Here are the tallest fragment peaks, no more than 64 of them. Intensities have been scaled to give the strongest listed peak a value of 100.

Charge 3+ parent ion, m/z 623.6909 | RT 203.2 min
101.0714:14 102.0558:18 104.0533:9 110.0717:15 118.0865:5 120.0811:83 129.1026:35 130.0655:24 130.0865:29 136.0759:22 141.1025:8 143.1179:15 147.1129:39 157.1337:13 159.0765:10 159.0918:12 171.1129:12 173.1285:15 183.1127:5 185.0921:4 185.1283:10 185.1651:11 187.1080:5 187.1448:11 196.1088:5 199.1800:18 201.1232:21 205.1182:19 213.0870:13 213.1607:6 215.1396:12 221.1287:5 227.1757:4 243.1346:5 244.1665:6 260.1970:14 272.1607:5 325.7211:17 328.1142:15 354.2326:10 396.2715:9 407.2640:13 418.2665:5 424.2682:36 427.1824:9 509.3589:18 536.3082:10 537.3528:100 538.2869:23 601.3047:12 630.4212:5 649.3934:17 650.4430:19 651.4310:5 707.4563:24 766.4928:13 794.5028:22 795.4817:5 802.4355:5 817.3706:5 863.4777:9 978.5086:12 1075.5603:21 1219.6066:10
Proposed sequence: RAPVILGSPDDVLEFLK
ID confidence: very high, 99%
Elemental formula: C86H141N21O25 | Monoisotopic mass: 1868.0407 Da | Mass error: +5.4 ppm | Intensity explained: 73% | Cleavages seen: 12 of 16 | Source protein: Fructose-1,6-bisphosphatase 1 (FBP1, P09467) | Location: 314-330 | Taxon: Homo sapiens | Precursor neutral mass: 1868.051 Da
Fragment ions:
102.0558 → immonium E
120.0811 → immonium F
129.1026 → y1-H2O
130.0865 → y1-NH3
143.1179 → internal LG-CO
147.1129 → y1
171.1129 → internal LG
185.0921 → internal SP
185.1651 → internal VI-CO
199.1800 → internal IL-CO
213.0870 → internal PD
213.1607 → internal VI
215.1396 → internal LE-CO
227.1757 → internal IL
243.1346 → internal LE
260.1970 → y2
325.7211 → b6++
328.1142 → internal PDD
354.2326 → b7++
396.2715 → a4
407.2640 → y3
424.2682 → b4
427.1824 → internal PDDV
509.3589 → a5
536.3082 → y4
537.3528 → b5
538.2869 → y9++
601.3047 → y11-H2O++
649.3934 → y5
650.4430 → b6
707.4563 → b7
766.4928 → a8
794.5028 → b8
863.4777 → y7
978.5086 → y8
1075.5603 → y9
1219.6066 → y11

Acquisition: Species of origin: Homo sapiens. The sample: method: Q Exactive, LC-MS/MS. Dissociation method: HCD.